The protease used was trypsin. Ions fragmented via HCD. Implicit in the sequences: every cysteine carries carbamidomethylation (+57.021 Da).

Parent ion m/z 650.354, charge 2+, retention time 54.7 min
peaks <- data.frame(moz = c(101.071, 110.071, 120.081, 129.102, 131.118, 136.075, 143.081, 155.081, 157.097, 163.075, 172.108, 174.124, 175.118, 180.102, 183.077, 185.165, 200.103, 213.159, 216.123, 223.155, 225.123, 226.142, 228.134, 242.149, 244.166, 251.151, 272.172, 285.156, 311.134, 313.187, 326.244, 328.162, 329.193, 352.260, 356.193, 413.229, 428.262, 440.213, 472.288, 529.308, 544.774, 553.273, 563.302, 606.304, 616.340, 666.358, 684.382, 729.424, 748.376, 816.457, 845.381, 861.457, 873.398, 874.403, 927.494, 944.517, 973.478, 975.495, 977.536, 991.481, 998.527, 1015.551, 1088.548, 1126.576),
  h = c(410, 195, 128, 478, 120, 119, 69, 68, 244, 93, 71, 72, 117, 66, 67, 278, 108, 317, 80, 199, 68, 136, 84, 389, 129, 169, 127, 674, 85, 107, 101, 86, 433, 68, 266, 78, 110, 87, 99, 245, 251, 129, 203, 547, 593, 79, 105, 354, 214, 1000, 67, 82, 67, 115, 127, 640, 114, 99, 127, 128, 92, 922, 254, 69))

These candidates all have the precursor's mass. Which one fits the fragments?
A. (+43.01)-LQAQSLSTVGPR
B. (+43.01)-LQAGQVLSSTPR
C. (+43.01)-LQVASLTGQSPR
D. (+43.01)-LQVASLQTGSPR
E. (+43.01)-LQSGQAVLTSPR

Option A: (+43.01)-LQAQSLSTVGPR. A count of matched b and y ions gives 13 for A, 8 for B, 5 for C, 5 for D and 5 for E.

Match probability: 0.99
Marked peaks: [(101.071, "imm(Q)"), (129.102, "a1"), (155.081, "internal-GP"), (157.097, "b1"), (172.108, "internal-QA-CO"), (175.118, "y1"), (200.103, "internal-QA"), (272.172, "y2"), (285.156, "b2"), (328.162, "internal-QAQ"), (329.193, "y3"), (356.193, "b3"), (428.262, "y4"), (529.308, "y5"), (553.273, "b5-H2O"), (563.302, "y11-H2O(2+)"), (616.340, "y6"), (666.358, "b6-H2O"), (729.424, "y7"), (816.457, "y8"), (927.494, "y9-NH3"), (944.517, "y9"), (998.527, "y10-NH3"), (1015.551, "y10"), (1126.576, "y11-NH3")]